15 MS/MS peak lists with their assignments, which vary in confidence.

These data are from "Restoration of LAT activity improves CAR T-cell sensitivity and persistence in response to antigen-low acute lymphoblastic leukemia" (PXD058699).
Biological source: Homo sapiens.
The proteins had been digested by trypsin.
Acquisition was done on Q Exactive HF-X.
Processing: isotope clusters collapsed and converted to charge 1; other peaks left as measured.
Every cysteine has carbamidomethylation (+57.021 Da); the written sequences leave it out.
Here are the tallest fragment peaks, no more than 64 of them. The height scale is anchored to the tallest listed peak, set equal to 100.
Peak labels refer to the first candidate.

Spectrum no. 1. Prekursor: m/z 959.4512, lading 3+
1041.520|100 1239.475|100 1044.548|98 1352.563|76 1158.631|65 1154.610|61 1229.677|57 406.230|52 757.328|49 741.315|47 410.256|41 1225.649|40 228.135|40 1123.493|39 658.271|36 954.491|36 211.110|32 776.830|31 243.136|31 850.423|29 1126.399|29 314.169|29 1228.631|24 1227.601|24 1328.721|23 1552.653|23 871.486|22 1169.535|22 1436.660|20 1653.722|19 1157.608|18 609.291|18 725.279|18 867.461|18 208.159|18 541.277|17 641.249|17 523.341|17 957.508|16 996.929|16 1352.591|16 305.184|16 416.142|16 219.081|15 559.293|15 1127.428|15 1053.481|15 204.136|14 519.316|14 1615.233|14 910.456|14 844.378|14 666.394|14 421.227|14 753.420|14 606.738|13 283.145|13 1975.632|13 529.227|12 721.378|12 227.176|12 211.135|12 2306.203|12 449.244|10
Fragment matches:
  204.136 y2
  305.184 y3
  406.230 y4
  519.316 y5
  666.394 y6
  753.420 y7
  867.461 y8
  954.491 y9
  1041.520 y10
  1154.610 y11
  1225.649 y12
  416.142 b4
  529.227 b5
  658.271 b6
  757.328 b7
  844.378 b8
  1126.399 b10
  1239.475 b11
  1352.563 b12
  1552.653 b14
  850.423 y8-NH3
  641.249 b6-NH3
  227.176 internal II
  243.136 internal LE
  449.244 internal SFIT
Assignment: NADDLEVSS(ph)DIIEAVAISSNSFITTGK
P(correct): 75%
Lower-ranked matches: NADDLEVS(ph)SDIIEAVAISSNSFITTGK (prob. 20%)
The fragments leave the site open.
Source protein: Lipopolysaccharide-responsive and beige-like anchor protein (LRBA, P50851)
Measured neutral mass: 2875.332 Da

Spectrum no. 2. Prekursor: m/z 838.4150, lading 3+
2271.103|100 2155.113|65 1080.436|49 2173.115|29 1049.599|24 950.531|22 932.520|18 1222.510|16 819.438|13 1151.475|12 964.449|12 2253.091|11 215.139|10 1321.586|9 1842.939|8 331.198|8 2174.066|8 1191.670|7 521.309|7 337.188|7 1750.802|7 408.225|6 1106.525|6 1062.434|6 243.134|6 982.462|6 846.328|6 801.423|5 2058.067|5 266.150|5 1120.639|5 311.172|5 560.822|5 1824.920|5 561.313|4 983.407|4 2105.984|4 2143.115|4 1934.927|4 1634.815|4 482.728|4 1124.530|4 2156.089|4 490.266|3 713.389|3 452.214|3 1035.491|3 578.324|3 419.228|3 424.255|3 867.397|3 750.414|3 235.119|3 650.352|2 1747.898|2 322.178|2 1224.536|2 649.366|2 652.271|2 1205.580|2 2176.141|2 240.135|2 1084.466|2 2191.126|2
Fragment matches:
  331.198 y3
  846.328 y8
  1080.436 y10
  1151.475 y11
  1222.510 y12
  1321.586 y13
  1750.802 y18
  1934.927 y20
  2174.066 y23
  2271.103 y24
  243.134 b2
  650.352 b7
  982.462 y10-H3PO4
  1062.434 y10-H2O
  1124.530 y12-H3PO4
  867.397 y18-NH3 2+
  2173.115 y24-H3PO4
  2253.091 y24-H2O
  322.178 b3-H2O
  419.228 b4-H2O
  490.266 b5-H2O
  215.139 a2
  235.119 internal PH
  240.135 internal PAA
  266.150 internal PPA
  311.172 internal PAAA
  337.188 internal PPAA
  408.225 internal PPAAA
  424.255 internal PAAAI
  521.309 internal PPAAAI
Assignment: ELPPAAAIGATSLVAAPHSSSSS(ph)PSK
P(correct): 50%
Lower-ranked matches: ELPPAAAIGATSLVAAPHSSS(ph)SSPSK (prob. 10%); ELPPAAAIGATSLVAAPHSSSS(ph)SPSK (prob. 10%); ELPPAAAIGATSLVAAPHSS(ph)SSSPSK (prob. 10%)
The fragments leave the site open.
Measured neutral mass: 2512.223 Da

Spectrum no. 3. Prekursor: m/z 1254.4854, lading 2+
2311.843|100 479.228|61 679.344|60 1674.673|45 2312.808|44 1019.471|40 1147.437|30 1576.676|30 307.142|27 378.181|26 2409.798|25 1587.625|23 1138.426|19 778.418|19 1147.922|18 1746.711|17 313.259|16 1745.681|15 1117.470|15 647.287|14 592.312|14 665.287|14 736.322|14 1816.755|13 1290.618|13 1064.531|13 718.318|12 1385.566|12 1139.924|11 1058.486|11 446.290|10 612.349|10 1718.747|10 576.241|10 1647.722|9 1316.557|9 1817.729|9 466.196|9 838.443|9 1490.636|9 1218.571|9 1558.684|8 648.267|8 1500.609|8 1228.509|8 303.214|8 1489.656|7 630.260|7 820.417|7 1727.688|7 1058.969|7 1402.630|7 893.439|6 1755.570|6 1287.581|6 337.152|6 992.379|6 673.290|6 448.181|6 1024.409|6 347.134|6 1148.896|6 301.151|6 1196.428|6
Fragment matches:
  307.142 y2
  378.181 y3
  479.228 y4
  592.312 y5
  679.344 y6
  778.418 y7
  893.439 y8
  1117.470 y10
  1316.557 y12
  466.196 b5
  665.287 b7
  736.322 b8
  1019.471 y10-H3PO4
  1218.571 y12-H3PO4
  1385.566 y13-H3PO4
  1500.609 y14-H3PO4
  1587.625 y15-H3PO4
  1674.673 y16-H3PO4
  1745.681 y17-H3PO4
  1816.755 y18-H3PO4
  347.134 b4-H2O
  448.181 b5-H2O
  576.241 b6-H2O
  647.287 b7-H2O
  648.267 b7-NH3
  718.318 b8-H2O
  301.151 internal TQA
Assignment: GGSYTQAASSDS(ph)AQGS(ph)DVSLTACK
P(correct): 80%
Lower-ranked matches: GGSYTQAASS(ph)DSAQGS(ph)DVSLTACK (prob. 20%)
The fragments leave the site open.
Source protein: HLA class I histocompatibility antigen, A alpha chain (HLA-A, P04439)
Measured neutral mass: 2506.956 Da

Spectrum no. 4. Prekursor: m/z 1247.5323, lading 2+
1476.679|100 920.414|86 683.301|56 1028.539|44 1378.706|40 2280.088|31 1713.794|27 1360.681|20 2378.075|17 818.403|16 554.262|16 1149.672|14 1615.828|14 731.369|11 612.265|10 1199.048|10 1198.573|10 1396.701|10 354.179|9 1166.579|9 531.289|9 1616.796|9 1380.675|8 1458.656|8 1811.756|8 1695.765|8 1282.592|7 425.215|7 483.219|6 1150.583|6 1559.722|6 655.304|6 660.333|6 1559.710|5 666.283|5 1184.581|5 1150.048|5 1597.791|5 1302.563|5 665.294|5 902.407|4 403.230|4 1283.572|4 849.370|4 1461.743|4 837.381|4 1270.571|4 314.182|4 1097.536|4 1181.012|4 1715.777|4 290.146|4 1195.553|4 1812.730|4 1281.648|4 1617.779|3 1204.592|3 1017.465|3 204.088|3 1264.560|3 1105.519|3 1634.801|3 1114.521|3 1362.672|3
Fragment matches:
  290.146 y2
  403.230 y3
  531.289 y4
  660.333 y5
  731.369 y6
  818.403 y7
  1028.539 y9
  1476.679 y13
  1811.756 y16
  425.215 b5
  554.262 b6
  683.301 b7
  837.381 b9
  1264.560 y11-H2O
  1281.648 y12-H3PO4
  1378.706 y13-H3PO4
  1458.656 y13-H2O
  1559.710 y14-H3PO4
  1713.794 y16-H3PO4
  665.294 b7-H2O
  920.414 b10-H3PO4
  1017.465 b11-H3PO4
  1114.521 b12-H3PO4
  655.304 a7
  354.179 internal PAGQ
  483.219 internal PAGQE
  612.265 internal PAGQEE
Assignment: APAGQEEPGT(ph)PPSS(ph)PLSAEQLDR
P(correct): 90%
Lower-ranked matches: APAGQEEPGT(ph)PPS(ph)SPLSAEQLDR (prob. 5%)
The fragments leave the site open.
Calculated mass: 2493.0462 Da
Mass error: +1.5 ppm
Source protein: Uracil-DNA glycosylase (UNG, P13051)
Measured neutral mass: 2493.050 Da

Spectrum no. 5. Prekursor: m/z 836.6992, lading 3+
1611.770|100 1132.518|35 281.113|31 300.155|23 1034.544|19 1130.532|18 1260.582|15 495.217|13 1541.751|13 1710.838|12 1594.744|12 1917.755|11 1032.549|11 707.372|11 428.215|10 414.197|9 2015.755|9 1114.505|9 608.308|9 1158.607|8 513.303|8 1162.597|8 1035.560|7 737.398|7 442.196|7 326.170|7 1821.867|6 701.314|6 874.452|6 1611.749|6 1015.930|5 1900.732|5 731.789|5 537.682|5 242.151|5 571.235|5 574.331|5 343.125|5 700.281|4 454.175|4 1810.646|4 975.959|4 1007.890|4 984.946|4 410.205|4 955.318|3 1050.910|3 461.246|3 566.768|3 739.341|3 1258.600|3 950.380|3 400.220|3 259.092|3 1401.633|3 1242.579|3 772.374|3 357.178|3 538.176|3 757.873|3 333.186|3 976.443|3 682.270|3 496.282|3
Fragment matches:
  333.186 y3
  461.246 y4
  574.331 y5
  737.398 y6
  874.452 y7
  1158.607 y10
  1401.633 y11
  701.314 y11 2+
  757.873 y12 2+
  1611.770 y13
  1710.838 y14
  984.946 y16 2+
  1594.744 y13-NH3
  1821.867 y15-H2O
  975.959 y16-H2O 2+
  976.443 y16-NH3 2+
  343.125 b4-H3PO4
  442.196 b5-H3PO4
  571.235 b6-H3PO4
  700.281 b7-H3PO4
  1917.755 b16-NH3
  1015.930 b17-NH3 2+
  326.170 internal EVP
  400.220 internal LQTG
  454.175 internal PLY(ph)
Assignment: SGES(ph)VEEVPLY(ph)GNLHYLQTGR
P(correct): 55%
Lower-ranked matches: S(ph)GESVEEVPLY(ph)GNLHYLQTGR (prob. 40%)
The fragments leave the site open.
Source protein: Signaling threshold-regulating transmembrane adapter 1 (SIT1, Q9Y3P8)
Measured neutral mass: 2507.076 Da

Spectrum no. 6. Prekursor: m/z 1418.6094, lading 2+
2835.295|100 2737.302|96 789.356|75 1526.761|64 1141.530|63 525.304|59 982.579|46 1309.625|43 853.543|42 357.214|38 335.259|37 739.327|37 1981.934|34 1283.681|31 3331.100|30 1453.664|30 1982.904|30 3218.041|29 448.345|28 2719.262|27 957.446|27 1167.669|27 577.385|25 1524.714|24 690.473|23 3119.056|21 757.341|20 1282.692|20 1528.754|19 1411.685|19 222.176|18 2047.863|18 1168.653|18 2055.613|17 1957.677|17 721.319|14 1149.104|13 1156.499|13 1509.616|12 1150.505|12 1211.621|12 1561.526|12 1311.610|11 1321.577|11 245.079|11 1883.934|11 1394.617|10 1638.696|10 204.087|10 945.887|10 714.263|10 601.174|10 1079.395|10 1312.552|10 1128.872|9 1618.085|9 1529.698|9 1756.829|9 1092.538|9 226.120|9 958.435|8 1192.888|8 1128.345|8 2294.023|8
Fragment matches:
  357.214 y4
  525.304 y6
  789.356 y8
  957.446 y10
  1141.530 y12
  1309.625 y14
  1453.664 y16
  1524.714 y17
  2047.863 b21
  1883.934 y21-H3PO4
  757.341 b8-H3PO4
  226.120 internal PAG
Assignment: STSPSDS(ph)LPCSLAGSPAPSPAPS(ph)PAPAGL
P(correct): 30%
Lower-ranked matches: STS(ph)PSDSLPCSLAGSPAPSPAPS(ph)PAPAGL (prob. 25%); S(ph)TSPSDSLPCSLAGSPAPSPAPS(ph)PAPAGL (prob. 15%); STSPS(ph)DSLPCSLAGSPAPSPAPS(ph)PAPAGL (prob. 10%)
The fragments leave the site open.
Source protein: Krueppel-like factor 16 (KLF16, Q9BXK1)
Measured neutral mass: 2835.204 Da

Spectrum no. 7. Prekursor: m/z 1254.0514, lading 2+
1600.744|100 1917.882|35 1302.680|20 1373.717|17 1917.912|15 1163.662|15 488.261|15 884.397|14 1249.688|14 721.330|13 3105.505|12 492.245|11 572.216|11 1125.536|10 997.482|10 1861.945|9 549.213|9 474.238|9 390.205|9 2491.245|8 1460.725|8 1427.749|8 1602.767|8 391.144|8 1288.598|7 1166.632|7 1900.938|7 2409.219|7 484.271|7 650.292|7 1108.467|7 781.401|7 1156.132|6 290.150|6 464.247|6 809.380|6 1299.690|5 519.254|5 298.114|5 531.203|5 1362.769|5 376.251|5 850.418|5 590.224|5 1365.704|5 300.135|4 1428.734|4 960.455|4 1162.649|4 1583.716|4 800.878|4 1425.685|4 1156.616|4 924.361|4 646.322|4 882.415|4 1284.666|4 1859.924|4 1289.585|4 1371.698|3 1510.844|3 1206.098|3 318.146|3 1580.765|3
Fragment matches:
  390.205 y3
  519.254 y4
  650.292 y5
  721.330 y6
  884.397 y7
  997.482 y8
  1125.536 y9
  1288.598 y10
  1600.744 y13
  800.878 y13 2+
  882.415 y14 2+
  1917.882 y16
  590.224 b5
  1583.716 y13-NH3
  492.245 b5-H3PO4
  572.216 b5-H2O
  646.322 b7-H3PO4
  809.380 b8-H3PO4
  318.146 internal PGY
Assignment: (pyro)-QLS(ph)PTPGYPSQYQLYAMENTR
P(correct): 80%
Lower-ranked matches: (pyro)-QLSPT(ph)PGYPSQYQLYAMENTR (prob. 20%)
The fragments leave the site open.
Source protein: Nuclear receptor corepressor 1 (NCOR1, O75376)
Measured neutral mass: 2506.088 Da

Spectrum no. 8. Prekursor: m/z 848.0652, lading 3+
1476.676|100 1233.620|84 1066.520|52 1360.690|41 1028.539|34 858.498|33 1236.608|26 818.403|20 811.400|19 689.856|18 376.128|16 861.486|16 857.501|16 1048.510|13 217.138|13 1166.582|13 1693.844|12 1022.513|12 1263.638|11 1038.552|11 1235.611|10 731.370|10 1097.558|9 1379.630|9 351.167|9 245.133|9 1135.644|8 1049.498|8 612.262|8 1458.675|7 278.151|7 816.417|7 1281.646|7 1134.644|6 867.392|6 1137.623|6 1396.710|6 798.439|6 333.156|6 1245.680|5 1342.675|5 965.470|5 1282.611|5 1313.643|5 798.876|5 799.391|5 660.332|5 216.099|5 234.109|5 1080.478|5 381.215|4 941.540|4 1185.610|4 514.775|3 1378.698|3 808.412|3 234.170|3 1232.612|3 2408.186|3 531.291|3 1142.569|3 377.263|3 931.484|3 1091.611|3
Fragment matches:
  531.291 y4
  660.332 y5
  731.370 y6
  818.403 y7
  931.484 y8
  1028.539 y9
  514.775 y9 2+
  1379.630 y12
  1476.676 y13
  811.400 b8
  965.470 b10
  1066.520 b11
  1097.558 y10-H3PO4
  1281.646 y12-H3PO4
  1378.698 y13-H3PO4
  1458.675 y13-H2O
  689.856 y13-H3PO4 2+
  1048.510 b11-H2O
  1049.498 b11-NH3
  612.262 internal PAGQEE
Assignment: KAPAGQEEPGTPPSS(ph)PLSAEQLDR
P(correct): 85%
Calculated mass: 2541.1748 Da
Mass error: -0.4 ppm
Source protein: Uracil-DNA glycosylase (UNG, P13051)
Measured neutral mass: 2541.174 Da

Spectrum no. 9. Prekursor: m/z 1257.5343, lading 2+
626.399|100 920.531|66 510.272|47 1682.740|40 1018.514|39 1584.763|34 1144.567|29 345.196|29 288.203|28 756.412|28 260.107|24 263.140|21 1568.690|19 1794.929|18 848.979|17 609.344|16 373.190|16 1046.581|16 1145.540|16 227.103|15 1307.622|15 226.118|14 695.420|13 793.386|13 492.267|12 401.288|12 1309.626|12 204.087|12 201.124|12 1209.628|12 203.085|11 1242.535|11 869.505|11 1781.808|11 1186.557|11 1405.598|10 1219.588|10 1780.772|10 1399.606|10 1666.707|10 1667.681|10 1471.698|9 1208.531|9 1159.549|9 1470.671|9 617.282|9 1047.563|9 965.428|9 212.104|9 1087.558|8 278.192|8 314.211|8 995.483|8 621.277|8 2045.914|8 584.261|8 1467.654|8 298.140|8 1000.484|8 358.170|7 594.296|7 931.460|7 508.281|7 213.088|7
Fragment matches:
  288.203 y2
  401.288 y3
  626.399 y5
  1018.514 y8
  1242.535 y10
  1405.598 y11
  203.085 b2
  260.107 b3
  373.190 b4
  695.420 y6-H3PO4
  920.531 y8-H3PO4
  1307.622 y11-H3PO4
  1467.654 y12-H3PO4
  1568.690 y13-H3PO4
  1682.740 y14-H3PO4
  1781.808 y15-H3PO4
  617.282 b6-H2O
  345.196 a4
  226.118 internal PQ
Assignment: MAGIFDVNTCYGS(ph)PQS(ph)PQLIR
P(correct): 99%
Calculated mass: 2513.0521 Da
Mass error: +0.8 ppm
Source protein: Nucleoporin NDC1 (NDC1, Q9BTX1)
Measured neutral mass: 2513.054 Da

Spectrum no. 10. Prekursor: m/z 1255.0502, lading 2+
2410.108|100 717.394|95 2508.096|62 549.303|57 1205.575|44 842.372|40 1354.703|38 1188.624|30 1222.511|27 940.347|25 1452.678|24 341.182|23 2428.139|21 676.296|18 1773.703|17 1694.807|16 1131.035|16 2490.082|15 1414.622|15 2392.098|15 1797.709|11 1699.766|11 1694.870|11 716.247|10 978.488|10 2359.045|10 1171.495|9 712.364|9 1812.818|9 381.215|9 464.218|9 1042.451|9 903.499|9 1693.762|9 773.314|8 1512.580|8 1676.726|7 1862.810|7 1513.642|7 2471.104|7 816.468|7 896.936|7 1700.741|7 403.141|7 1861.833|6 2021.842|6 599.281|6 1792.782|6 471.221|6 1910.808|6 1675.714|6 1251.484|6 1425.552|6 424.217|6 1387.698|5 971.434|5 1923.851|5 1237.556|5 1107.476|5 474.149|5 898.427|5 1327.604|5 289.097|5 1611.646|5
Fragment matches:
  464.218 y4
  676.296 y6
  940.347 y8
  1425.552 y13
  1512.580 y14
  1611.646 y15
  1797.709 y17
  1910.808 y18
  471.221 b5
  599.281 b6
  712.364 b7
  898.427 b9
  842.372 y8-H3PO4
  1042.451 y10-H3PO4
  1171.495 y11-H3PO4
  1251.484 y11-H2O
  1327.604 y13-H3PO4
  1414.622 y14-H3PO4
  1699.766 y17-H3PO4
  1812.818 y18-H3PO4
  2021.842 y19-NH3
Assignment: GEQGVQLGEVSGVEAEPS(ph)PDGMEK
P(correct): 90%
Calculated mass: 2508.0727 Da
Mass error: +5.2 ppm
Source protein: Centrosome-associated protein CEP250 (CEP250, Q9BV73)
Measured neutral mass: 2508.086 Da

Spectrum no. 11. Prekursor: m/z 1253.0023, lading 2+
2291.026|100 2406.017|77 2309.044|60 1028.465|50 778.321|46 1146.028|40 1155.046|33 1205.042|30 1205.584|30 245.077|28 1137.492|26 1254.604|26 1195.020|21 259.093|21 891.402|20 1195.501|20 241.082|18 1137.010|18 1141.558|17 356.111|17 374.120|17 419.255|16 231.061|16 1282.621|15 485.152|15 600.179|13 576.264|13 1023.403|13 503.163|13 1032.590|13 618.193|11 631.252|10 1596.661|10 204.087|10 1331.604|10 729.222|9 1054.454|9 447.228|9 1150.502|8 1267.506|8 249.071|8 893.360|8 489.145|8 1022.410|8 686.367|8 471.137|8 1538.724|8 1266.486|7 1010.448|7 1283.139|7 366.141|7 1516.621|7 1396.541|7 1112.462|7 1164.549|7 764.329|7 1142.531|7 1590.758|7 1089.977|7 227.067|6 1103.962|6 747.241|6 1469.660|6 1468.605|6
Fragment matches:
  447.228 y4
  576.264 y5
  778.321 y7
  891.402 y8
  1028.465 y9
  1141.558 y10
  631.252 b6
  1010.448 y9-H2O
  1538.724 y14-H3PO4
  893.360 y15-H2O 2+
  1266.486 b12-H3PO4
  1516.621 b14-H3PO4
Assignment: IACNGDAS(ph)SS(ph)QIIHISDENEGK
P(correct): 40%
Lower-ranked matches: IACNGDAS(ph)S(ph)SQIIHISDENEGK (prob. 30%); IACNGDASS(ph)S(ph)QIIHISDENEGK (prob. 20%)
The fragments leave the site open.
Source protein: ATPase family AAA domain-containing protein 2 (ATAD2, Q6PL18)
Measured neutral mass: 2503.990 Da

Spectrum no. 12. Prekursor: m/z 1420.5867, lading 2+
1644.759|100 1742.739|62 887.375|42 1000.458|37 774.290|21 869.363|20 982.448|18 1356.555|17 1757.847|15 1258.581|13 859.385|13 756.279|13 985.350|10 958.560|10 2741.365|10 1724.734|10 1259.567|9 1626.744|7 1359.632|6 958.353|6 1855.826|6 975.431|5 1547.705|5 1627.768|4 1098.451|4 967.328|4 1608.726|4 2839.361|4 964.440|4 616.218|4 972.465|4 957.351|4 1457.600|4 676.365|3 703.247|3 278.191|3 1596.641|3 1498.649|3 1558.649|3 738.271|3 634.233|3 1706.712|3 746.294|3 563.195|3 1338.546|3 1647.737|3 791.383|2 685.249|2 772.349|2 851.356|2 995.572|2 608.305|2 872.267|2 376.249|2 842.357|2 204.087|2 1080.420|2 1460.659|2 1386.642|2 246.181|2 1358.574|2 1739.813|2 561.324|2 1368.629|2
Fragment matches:
  246.181 y2
  561.324 y5
  791.383 y7
  1356.555 y12
  1457.600 y13
  1558.649 y14
  1742.739 y16
  1855.826 y17
  563.195 b6
  634.233 b7
  872.267 b9
  985.350 b10
  975.431 y9-H3PO4
  1258.581 y12-H3PO4
  1338.546 y12-H2O
  1359.632 y13-H3PO4
  1460.659 y14-H3PO4
  1547.705 y15-H3PO4
  1644.759 y16-H3PO4
  1724.734 y16-H2O
  1757.847 y17-H3PO4
  616.218 b7-H2O
  703.247 b8-H3PO4
  774.290 b9-H3PO4
  887.375 b10-H3PO4
  1000.458 b11-H3PO4
  1080.420 b11-H2O
  1386.642 b15-H3PO4
  957.351 a10
Assignment: DSGSDTAS(ph)AIIPSTTPSVDS(ph)DDESVVK
P(correct): 90%
Lower-ranked matches: DSGSDTAS(ph)AIIPSTTPS(ph)VDSDDESVVK (prob. 5%)
The fragments leave the site open.
Calculated mass: 2839.1573 Da
Mass error: +0.5 ppm
Source protein: Rab11 family-interacting protein 1 (RAB11FIP1, Q6WKZ4)
Measured neutral mass: 2839.159 Da

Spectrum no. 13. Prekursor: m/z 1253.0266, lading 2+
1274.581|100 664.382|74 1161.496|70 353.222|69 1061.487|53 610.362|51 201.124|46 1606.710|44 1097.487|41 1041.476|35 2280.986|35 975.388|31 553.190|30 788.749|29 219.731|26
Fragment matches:
  553.190 y6
  975.388 y10
  1161.496 y12
  1274.581 y13
  1606.710 y16
  1097.487 y12-CH4SO
Assignment: GISS(ph)PS(ph)PINAFLSVDHLGGGGESM(ox)
P(correct): 40%
Lower-ranked matches: GIS(ph)S(ph)PSPINAFLSVDHLGGGGESM(ox) (prob. 10%); GIS(ph)SPS(ph)PINAFLSVDHLGGGGESM(ox) (prob. 10%)
The fragments leave the site open.
Measured neutral mass: 2504.039 Da

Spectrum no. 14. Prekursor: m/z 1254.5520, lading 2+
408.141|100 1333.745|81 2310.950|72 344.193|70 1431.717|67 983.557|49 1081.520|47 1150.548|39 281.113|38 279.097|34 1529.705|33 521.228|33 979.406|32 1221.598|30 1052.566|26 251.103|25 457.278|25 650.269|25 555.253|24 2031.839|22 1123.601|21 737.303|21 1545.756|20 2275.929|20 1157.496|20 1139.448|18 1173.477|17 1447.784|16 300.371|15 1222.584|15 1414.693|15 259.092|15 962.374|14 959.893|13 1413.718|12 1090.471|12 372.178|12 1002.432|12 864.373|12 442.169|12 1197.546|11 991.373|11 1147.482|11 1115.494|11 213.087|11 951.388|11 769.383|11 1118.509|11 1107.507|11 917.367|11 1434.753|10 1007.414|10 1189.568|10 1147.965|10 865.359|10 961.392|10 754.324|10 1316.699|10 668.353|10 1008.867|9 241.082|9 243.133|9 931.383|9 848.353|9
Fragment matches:
  442.169 y4
  555.253 y5
  769.383 y7
  1081.520 y10
  1529.705 y14
  1115.494 y20 2+
  279.097 b2
  408.141 b3
  521.228 b4
  650.269 b5
  737.303 b6
  865.359 b7
  979.406 b8
  344.193 y4-H3PO4
  457.278 y5-H3PO4
  983.557 y10-H3PO4
  1150.548 y11-H3PO4
  1221.598 y12-H3PO4
  1431.717 y14-H3PO4
  1545.756 y15-H3PO4
  961.392 b8-H2O
  962.374 b8-NH3
  251.103 a2
  243.133 internal EI
  372.178 internal EIE
Assignment: DYEIESQNPLAS(ph)PTNTLLGS(ph)AK
P(correct): 99%
Calculated mass: 2507.0870 Da
Mass error: +1.0 ppm
Source protein: FMR1-interacting protein NUFIP2 (NUFIP2, Q7Z417)
Measured neutral mass: 2507.089 Da

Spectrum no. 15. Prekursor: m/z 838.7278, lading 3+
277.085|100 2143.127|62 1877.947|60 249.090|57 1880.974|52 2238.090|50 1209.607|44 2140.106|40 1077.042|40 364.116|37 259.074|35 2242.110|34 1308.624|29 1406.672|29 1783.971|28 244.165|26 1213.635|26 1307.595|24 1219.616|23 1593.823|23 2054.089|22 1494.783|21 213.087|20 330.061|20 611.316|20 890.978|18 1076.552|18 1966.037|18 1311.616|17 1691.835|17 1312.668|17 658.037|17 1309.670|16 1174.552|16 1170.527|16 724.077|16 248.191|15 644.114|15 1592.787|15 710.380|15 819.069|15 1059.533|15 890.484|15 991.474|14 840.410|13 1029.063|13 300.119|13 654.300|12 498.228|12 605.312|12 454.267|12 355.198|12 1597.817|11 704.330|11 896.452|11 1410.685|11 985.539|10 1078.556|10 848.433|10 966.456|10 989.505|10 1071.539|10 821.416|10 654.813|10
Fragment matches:
  244.165 y2
  1170.527 y10
  1307.595 y11
  654.300 y11 2+
  1406.672 y12
  1592.787 y14
  1691.835 y15
  1877.947 y17
  2238.090 y21
  277.085 b2
  364.116 b3
  1209.607 y11-H3PO4
  605.312 y11-H3PO4 2+
  1494.783 y14-H3PO4
  1593.823 y15-H3PO4
  890.484 y17-H3PO4 2+
  1966.037 y19-H3PO4
  2140.106 y21-H3PO4
  213.087 b2-CH4SO
  259.074 b2-H2O
  300.119 b3-CH4SO
  249.090 a2
  890.978 y17-H3PO4 2+ M+1
Assignment: M(ox)ESSSVSVVSVVHDTSTELLS(ph)PK
P(correct): 60%
Lower-ranked matches: M(ox)ESSSVSVVSVVHDTS(ph)TELLSPK (prob. 15%); M(ox)ESSSVSVVSVVHDTST(ph)ELLSPK (prob. 10%); M(ox)ESSSVSVVSVVHDT(ph)STELLSPK (prob. 5%)
The fragments leave the site open.
Source protein: Zinc finger MYM-type protein 1 (ZMYM1, Q5SVZ6)
Measured neutral mass: 2513.162 Da